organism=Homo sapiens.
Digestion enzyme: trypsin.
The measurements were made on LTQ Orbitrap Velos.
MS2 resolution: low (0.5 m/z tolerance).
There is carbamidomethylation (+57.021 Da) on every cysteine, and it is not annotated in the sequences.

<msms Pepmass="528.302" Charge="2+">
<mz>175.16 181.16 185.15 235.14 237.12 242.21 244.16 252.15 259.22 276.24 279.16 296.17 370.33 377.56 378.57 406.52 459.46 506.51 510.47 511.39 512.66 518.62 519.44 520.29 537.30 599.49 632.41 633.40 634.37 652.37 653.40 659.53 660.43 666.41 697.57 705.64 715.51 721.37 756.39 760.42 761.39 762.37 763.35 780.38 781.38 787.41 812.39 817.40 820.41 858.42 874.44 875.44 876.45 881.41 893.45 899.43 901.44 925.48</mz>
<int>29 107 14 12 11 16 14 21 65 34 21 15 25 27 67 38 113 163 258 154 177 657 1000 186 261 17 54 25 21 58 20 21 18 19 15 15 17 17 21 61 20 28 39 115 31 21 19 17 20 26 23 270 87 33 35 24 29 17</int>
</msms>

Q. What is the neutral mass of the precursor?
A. By the relation M = (m/z − 1.00728) × 2, M is 1054.589 Da.

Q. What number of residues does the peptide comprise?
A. It has 8 residues.

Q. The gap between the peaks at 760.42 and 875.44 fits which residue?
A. The residue mass of aspartate (D) is 115.03, which matches the gap of 115.02.

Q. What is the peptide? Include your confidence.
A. LR[Label:13C(6)]QDLQDR[Label:13C(6)]
Assignment confidence: secure
Next best: n/a

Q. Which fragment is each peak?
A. y1 at 181.16, b2-NH3 at 259.22, b2 at 276.24, y2-NH3 at 279.16, y2 at 296.17, precursor-H2O 2+ at 519.44, y4 at 537.30, b5 at 632.41, b5 isotope at 633.40, y5 at 652.37, y5 isotope at 653.40, b6 at 760.42, b6 isotope at 761.39, y6-H2O at 762.37, y6-NH3 at 763.35, y6 at 780.38, y6 isotope at 781.38, b7-NH3 at 858.42, b7 at 875.44, b7 isotope at 876.45

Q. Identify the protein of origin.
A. Nucleoprotein TPR (TPR, P12270), residues 1528 to 1535.

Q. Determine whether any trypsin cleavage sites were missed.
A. Zero.

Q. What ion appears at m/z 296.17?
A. m/z 296.17 = y2; the last 2 residues (DR), charge 1+.

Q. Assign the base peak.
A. You are looking at precursor-H2O 2+ at m/z 519.44, which corresponds to the whole peptide after loss of water.